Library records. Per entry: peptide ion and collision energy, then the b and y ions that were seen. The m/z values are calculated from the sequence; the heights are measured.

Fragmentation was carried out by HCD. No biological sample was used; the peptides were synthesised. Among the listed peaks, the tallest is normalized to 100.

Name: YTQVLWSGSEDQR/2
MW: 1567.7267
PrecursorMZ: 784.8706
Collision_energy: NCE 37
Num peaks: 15
175.119 13 y1+
265.118 7 b2+
303.178 100 y2+
393.177 24 b3+
418.204 6 y3+
492.245 10 b4+
547.247 2 y4+
605.329 1 b5+
634.279 4 y5+
691.301 19 y6+
778.333 42 y7+
964.412 52 y8+
1077.496 41 y9+
1176.564 14 y10+
1304.623 3 y11+

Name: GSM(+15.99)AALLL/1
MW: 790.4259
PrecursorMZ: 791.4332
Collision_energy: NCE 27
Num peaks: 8
245.186 4 y2+
292.096 13 b3+
358.270 1 y3+
363.133 23 b4+
429.307 1 y4+
434.170 72 b5+
547.254 100 b6+
660.339 48 b7+

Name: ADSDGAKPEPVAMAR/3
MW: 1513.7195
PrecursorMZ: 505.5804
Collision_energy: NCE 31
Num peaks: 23
175.119 7 y1+
187.071 33 b2+
246.156 4 y2+
274.103 4 b3+
322.681 15 y6++
377.197 11 y3+
389.130 2 b4+
435.729 5 y8++
446.152 3 b5+
448.234 52 y4+
484.720 1 b10++
499.776 14 y9++
517.189 2 b6+
535.295 1 y10++
547.302 15 y5+
563.805 26 y11++
621.319 15 y12++
644.355 37 y6+
664.835 58 y13++
722.348 22 y14++
773.397 4 y7+
870.450 100 y8+
998.545 4 y9+

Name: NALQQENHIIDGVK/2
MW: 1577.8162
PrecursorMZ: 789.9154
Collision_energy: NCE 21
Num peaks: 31
147.113 23 y1+
186.087 20 b2+
246.181 4 y2+
299.171 45 b3+
303.203 85 y3+
418.230 30 y4+
427.230 17 b4+
531.314 22 y5+
555.289 11 b5+
576.804 2 y10++
581.304 3 b10++
638.818 3 b11++
640.833 45 y11++
644.398 13 y6+
667.328 19 b12++
684.331 12 b6+
697.375 100 y12++
716.863 11 b13++
732.894 22 y13++
798.374 7 b7+
895.500 22 y8+
935.433 11 b8+
1024.542 25 y9+
1048.517 21 b9+
1152.601 40 y10+
1161.601 19 b10+
1276.628 59 b11+
1280.659 38 y11+
1333.650 3 b12+
1393.743 5 y12+
1432.718 25 b13+

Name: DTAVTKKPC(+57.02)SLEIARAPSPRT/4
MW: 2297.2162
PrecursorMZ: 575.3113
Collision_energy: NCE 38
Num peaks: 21
120.066 2 y1+
217.082 13 b2+
288.119 5 b3+
387.187 1 b4+
484.785 5 y9++
518.940 6 y14+++
549.307 6 y10++
557.304 4 y5+
561.638 11 y15+++
604.337 5 y16+++
605.849 3 y11++
628.341 3 y6+
638.019 10 y17+++
649.365 7 y12++
671.042 6 y18+++
694.721 7 y19+++
729.380 8 y13++
777.906 100 y14++
841.954 16 y15++
906.001 4 y16++
956.525 2 y17++

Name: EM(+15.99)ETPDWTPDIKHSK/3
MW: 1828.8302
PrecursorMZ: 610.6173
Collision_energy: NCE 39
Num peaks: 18
147.113 21 y1+
234.145 32 y2+
277.085 30 b2+
306.695 6 y5++
371.204 100 y3+
406.128 11 b3+
412.735 32 y7++
463.259 6 y8++
499.299 34 y4+
507.176 9 b4+
612.383 45 y5+
662.338 8 y11++
719.255 4 b6+
727.410 19 y6+
824.462 83 y7+
925.510 13 y8+
1111.589 6 y9+
1226.616 6 y10+

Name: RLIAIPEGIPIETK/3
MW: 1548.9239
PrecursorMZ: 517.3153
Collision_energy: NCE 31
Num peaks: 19
147.113 4 y1+
248.160 12 y2+
294.174 21 y5++
332.729 2 b6++
377.203 8 y3+
383.277 3 b3+
425.761 2 b8++
454.314 54 b4+
490.287 4 y4+
492.274 46 y9++
567.398 100 b5+
587.340 86 y5+
700.424 2 y6+
757.445 23 y7+
793.493 4 b7+
850.515 39 b8+
886.488 11 y8+
963.599 5 b9+
983.541 14 y9+

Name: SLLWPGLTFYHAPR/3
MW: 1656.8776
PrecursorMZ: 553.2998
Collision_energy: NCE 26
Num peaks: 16
201.123 17 b2+
272.172 6 y2+
314.207 12 b3+
343.209 3 y3+
480.268 3 y4+
500.287 5 b4+
502.769 2 y8++
531.280 5 y9++
579.806 100 y10++
643.331 3 y5+
672.846 26 y11++
729.388 7 y12++
790.399 4 y6+
891.447 4 y7+
1061.553 2 y9+
1158.605 4 y10+

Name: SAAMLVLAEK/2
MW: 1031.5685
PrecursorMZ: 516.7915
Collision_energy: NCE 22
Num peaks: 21
147.113 4 y1+
159.076 68 b2+
230.114 53 b3+
276.155 5 y2+
336.718 2 y6++
347.193 15 y3+
361.154 20 b4+
402.238 6 y7++
437.757 22 y8++
460.277 20 y4+
473.276 3 y9++
474.238 16 b5+
559.345 47 y5+
573.307 7 b6+
672.429 74 y6+
686.391 4 b7+
757.428 2 b8+
803.470 56 y7+
874.507 100 y8+
886.470 2 b9+
945.544 3 y9+

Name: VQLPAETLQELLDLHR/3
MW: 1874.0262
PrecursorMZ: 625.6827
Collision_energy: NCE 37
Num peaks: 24
175.119 19 y1+
228.134 100 b2+
312.178 11 y2+
341.218 8 b3+
425.262 37 y3+
512.283 10 y8++
540.289 24 y4+
568.825 2 y9++
619.349 2 y10++
638.351 2 b6+
653.373 26 y5+
683.870 1 y11++
719.388 2 y12++
739.398 2 b7+
766.457 24 y6+
767.915 9 y13++
824.457 2 y14++
895.500 29 y7+
1023.558 31 y8+
1136.642 15 y9+
1237.690 15 y10+
1366.733 8 y11+
1437.770 8 y12+
1534.822 2 y13+

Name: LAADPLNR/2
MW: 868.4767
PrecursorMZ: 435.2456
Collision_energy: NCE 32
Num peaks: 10
175.119 7 y1+
185.128 23 b2+
250.153 7 y4++
256.166 2 b3+
289.162 2 y2+
402.246 2 y3+
499.299 100 y4+
614.326 8 y5+
685.363 22 y6+
756.400 17 y7+

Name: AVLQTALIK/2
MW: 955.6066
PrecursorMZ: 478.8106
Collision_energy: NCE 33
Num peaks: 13
147.113 22 y1+
171.113 57 b2+
260.197 19 y2+
284.197 6 b3+
337.216 10 y6++
373.281 16 y3+
393.758 8 y7++
412.255 1 b4+
444.318 15 y4+
545.366 60 y5+
673.424 68 y6+
786.508 100 y7+
885.577 4 y8+

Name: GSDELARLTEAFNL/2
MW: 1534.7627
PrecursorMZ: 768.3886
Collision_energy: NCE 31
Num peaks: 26
132.102 9 y1+
145.061 3 b2+
246.145 70 y2+
260.088 7 b3+
389.130 14 b4+
393.213 13 y3+
464.250 4 y4+
472.246 7 b9++
502.214 6 b5+
536.767 16 b10++
572.286 23 b11++
573.251 4 b6+
593.293 4 y5+
645.820 3 b12++
694.341 8 y6+
702.841 2 b13++
729.353 22 b7+
842.437 21 b8+
943.484 27 b9+
963.526 10 y8+
1034.563 15 y9+
1072.527 62 b10+
1143.564 100 b11+
1147.647 7 y10+
1290.632 80 b12+
1404.675 6 b13+